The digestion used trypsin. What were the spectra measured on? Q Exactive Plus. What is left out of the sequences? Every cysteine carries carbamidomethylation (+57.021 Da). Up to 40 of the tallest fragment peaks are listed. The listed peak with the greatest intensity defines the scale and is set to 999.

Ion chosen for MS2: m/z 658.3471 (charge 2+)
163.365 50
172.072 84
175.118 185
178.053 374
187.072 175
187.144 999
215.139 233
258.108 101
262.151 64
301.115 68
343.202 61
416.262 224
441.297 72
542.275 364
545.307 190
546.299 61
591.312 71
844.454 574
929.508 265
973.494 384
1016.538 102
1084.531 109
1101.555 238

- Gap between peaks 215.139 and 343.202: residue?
  The interval measures 128.063 and matches glutamine (Q), residue mass 128.059.

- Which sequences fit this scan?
  TLQEGELELQR - 0.99

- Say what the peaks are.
  175.118	y1
416.262	y3
545.307	y4
844.454	y7
973.494	y8
1101.555	y9
215.139	b2
343.202	b3
1084.531	y9-NH3
542.275	y9-H2O^2+
187.144	a2
187.072	internal-EG
258.108	internal-QE